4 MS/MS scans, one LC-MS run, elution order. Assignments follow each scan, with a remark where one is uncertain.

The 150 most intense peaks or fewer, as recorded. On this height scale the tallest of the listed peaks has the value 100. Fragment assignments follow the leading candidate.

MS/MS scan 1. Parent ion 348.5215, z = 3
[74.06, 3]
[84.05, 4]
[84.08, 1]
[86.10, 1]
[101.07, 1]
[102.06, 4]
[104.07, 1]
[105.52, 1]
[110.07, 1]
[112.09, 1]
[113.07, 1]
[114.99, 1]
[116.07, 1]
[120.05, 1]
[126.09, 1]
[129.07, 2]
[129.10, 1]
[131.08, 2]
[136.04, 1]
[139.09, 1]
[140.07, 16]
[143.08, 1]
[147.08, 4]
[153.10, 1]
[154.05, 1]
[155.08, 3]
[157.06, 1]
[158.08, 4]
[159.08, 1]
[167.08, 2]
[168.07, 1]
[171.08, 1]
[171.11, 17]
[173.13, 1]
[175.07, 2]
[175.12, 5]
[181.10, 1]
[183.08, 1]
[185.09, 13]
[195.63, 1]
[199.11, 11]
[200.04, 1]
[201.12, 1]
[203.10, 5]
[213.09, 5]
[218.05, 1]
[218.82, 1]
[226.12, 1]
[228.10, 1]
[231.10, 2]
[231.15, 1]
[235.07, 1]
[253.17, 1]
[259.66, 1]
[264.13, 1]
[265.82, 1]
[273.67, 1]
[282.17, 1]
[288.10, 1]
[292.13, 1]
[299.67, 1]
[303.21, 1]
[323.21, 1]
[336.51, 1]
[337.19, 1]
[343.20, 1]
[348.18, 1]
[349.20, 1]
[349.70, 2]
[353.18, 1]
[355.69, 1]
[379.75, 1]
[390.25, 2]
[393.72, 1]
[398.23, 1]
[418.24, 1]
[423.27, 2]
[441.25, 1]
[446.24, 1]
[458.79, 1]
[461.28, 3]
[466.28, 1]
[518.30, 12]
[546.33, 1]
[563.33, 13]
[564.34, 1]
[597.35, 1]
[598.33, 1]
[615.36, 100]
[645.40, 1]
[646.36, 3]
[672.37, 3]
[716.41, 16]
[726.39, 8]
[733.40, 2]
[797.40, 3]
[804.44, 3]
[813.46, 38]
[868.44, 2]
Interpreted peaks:
- 175.12: y1
- 303.21: y2
- 390.25: y3
- 195.63: y3^2
- 461.28: y4
- 231.15: y4^2
- 518.30: y5
- 259.66: y5^2
- 615.36: y6
- 716.41: y7
- 813.46: y8
- 231.10: b2
- 597.35: y6-H2O
- 598.33: y6-NH3
- 299.67: y6-NH3^2
- 398.23: y8-H2O^2
- 213.09: b2-H2O
- 102.06: a1
- 203.10: a2
- 101.07: internal-GA-CO
- 129.07: internal-GA
- 131.08: internal-AS-CO
- 155.08: internal-PG
- 159.08: internal-AS
- 171.11: internal-TP-CO
- 181.10: internal-TP-H2O
- 199.11: internal-TP
- 226.12: internal-PGA
- 353.18: internal-PTPG
- 441.25: internal-PGASK
- 74.06: imm T
- 84.05: imm E-H2O
- 84.08: imm K-NH3
- 112.09: imm R-NH3
Plausible peptides:
1. ETPTPGASKR (99%)
Error: +1.9 ppm
Organism: Homo sapiens
Precursor neutral mass: 1042.543 Da
Another precursor seems to contribute: SSASM[Oxidation]PYKR, 3+, precursor 348.17. Ions: b2 175.07, y3 466.28, y4 563.33, y6 797.40, y7 868.44

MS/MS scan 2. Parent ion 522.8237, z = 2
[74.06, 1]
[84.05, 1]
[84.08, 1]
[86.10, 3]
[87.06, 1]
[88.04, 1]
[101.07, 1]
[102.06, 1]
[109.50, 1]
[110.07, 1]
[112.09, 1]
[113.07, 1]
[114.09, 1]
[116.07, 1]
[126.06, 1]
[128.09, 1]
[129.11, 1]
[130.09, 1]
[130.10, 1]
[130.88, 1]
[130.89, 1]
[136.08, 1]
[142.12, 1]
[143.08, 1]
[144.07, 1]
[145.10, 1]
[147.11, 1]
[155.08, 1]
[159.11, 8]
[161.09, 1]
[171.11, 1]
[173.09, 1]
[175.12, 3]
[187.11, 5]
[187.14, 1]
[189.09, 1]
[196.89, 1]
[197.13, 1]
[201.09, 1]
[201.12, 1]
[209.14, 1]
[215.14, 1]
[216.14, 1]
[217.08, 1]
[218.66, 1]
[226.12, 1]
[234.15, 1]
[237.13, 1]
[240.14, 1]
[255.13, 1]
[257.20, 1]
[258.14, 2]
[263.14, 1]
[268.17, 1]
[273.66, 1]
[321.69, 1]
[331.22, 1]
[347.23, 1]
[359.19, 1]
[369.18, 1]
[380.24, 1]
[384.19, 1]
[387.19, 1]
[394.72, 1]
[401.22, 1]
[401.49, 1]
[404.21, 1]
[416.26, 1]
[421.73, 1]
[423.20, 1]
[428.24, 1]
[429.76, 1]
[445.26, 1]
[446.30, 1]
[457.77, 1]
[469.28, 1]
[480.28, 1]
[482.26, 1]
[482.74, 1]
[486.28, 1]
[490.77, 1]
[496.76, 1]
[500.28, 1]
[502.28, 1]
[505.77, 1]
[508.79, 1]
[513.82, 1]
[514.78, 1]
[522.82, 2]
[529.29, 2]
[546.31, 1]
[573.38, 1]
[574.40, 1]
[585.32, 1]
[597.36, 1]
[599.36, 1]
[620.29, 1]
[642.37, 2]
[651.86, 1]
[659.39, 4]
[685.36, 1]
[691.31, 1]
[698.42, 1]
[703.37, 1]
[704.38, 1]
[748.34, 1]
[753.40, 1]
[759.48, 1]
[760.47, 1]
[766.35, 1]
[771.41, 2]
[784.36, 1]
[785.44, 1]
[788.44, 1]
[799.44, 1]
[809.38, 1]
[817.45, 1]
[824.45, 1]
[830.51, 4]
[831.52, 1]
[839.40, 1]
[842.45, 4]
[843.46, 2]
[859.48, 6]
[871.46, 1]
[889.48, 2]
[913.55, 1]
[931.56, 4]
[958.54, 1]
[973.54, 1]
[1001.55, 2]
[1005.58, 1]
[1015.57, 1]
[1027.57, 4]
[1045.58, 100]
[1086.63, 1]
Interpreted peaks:
- 147.11: y1
- 234.15: y2
- 347.23: y3
- 446.30: y4
- 574.40: y5
- 759.48: y7
- 380.24: y7^2
- 830.51: y8
- 931.56: y9
- 215.14: b2
- 698.42: b7
- 130.09: y1-NH3
- 216.14: y2-H2O
- 913.55: y9-H2O
- 457.77: y9-NH3^2
- 197.13: b2-H2O
- 268.17: b3-H2O
- 187.14: a2
- 513.82: precursor-H2O^2
- 522.82: precursor^2
- 74.06: imm T
- 84.05: imm Q-NH3
- 84.08: imm K-NH3
- 86.10: imm L/I
- 101.07: imm Q
- 831.52: y8 iso1
Plausible peptides:
1. ITAGQKVISK (60%)
Precursor neutral mass: 1043.633 Da

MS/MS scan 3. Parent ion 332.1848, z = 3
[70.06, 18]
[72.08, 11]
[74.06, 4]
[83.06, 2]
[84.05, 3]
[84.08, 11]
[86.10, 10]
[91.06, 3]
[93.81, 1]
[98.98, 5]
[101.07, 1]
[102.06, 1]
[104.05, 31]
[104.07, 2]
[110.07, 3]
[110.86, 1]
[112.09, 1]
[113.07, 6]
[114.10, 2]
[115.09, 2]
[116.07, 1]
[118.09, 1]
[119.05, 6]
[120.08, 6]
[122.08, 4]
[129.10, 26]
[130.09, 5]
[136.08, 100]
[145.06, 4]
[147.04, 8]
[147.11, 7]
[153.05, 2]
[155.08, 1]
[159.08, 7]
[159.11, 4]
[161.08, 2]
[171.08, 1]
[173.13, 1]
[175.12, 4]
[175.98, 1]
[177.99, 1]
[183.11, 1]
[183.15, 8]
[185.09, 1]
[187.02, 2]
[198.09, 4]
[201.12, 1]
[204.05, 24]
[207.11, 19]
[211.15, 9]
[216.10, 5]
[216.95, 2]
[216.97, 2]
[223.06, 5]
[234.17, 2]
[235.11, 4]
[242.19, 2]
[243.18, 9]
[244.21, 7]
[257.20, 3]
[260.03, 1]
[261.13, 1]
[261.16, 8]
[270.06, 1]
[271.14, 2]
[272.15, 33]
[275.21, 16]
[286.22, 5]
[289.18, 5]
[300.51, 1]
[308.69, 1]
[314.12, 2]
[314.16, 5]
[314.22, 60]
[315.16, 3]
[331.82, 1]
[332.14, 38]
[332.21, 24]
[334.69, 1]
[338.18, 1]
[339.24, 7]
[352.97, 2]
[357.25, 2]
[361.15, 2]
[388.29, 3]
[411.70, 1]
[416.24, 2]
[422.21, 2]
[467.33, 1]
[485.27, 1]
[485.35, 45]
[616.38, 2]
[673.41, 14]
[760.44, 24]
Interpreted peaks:
- 147.11: y1
- 74.06: y1^2
- 275.21: y2
- 388.29: y3
- 485.35: y4
- 243.18: y4^2
- 616.38: y5
- 308.69: y5^2
- 673.41: y6
- 760.44: y7
- 416.24: y8^2
- 235.11: b2
- 129.10: y1-H2O
- 130.09: y1-NH3
- 257.20: y2-H2O
- 467.33: y4-H2O
- 361.15: b4-H2O
- 207.11: a2
- 145.06: internal-SG
- 159.08: internal-AS
- 183.15: internal-PI-CO
- 198.09: internal-ASG-H2O
- 211.15: internal-PI
- 216.10: internal-ASG
- 242.19: internal-IK
- 339.24: internal-PIK
- 70.06: imm P
- 84.08: imm K-NH3
- 86.10: imm L/I
- 104.05: imm M
- 136.08: imm Y
Plausible peptides:
1. YASGMPIKK (99%)
Error: +0.8 ppm
Precursor neutral mass: 993.533 Da

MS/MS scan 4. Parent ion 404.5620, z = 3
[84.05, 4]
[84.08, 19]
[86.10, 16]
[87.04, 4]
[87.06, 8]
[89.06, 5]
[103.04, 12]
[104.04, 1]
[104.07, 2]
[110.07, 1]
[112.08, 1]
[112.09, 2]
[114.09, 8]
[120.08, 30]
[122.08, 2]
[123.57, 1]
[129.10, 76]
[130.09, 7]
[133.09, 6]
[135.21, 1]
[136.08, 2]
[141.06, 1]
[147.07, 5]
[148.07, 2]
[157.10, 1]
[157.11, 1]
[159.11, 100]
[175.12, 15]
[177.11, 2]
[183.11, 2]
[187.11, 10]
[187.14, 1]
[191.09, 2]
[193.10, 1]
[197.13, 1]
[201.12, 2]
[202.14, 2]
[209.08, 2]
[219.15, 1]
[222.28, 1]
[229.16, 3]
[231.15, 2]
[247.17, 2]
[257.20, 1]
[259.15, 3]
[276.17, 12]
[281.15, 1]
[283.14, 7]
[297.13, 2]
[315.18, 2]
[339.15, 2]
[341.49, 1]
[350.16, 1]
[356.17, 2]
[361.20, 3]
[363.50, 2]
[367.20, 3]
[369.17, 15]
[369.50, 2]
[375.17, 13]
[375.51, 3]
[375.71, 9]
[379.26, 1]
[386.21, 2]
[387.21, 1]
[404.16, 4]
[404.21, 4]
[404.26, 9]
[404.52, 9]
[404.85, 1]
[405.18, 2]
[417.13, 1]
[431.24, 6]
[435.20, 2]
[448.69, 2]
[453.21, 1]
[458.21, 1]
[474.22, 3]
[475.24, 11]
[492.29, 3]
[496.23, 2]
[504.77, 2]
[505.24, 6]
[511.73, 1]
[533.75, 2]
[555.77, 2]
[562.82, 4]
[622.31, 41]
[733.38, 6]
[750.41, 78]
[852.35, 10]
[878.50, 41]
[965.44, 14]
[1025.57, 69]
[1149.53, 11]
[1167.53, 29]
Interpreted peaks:
- 175.12: y1
- 361.20: y2
- 475.24: y3
- 622.31: y4
- 750.41: y5
- 375.71: y5^2
- 878.50: y6
- 1025.57: y7
- 562.82: y8^2
- 187.11: b2
- 157.11: y1-H2O
- 458.21: y3-NH3
- 733.38: y5-NH3
- 367.20: y5-NH3^2
- 431.24: y6-NH3^2
- 504.77: y7-NH3^2
- 159.11: a2
- 257.20: internal-KK
- 276.17: internal-FK
- 84.08: imm K-NH3
- 87.06: imm N
- 112.09: imm R-NH3
- 120.08: imm F
Plausible peptides:
1. SVFKKFNWR (99%)
Error: +2.5 ppm
Organism: Homo sapiens
Precursor neutral mass: 1210.664 Da

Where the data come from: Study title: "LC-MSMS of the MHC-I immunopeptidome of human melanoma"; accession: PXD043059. This one is from Homo sapiens. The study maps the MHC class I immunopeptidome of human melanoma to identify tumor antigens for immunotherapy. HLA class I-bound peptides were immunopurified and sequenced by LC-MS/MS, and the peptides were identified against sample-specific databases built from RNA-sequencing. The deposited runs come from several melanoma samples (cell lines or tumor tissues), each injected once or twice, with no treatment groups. Conditions of this sample: extract: MHC class I immunoprecipitated peptides. The experiment did not involve protease digestion of the sample. Instrument of acquisition: orbitrap.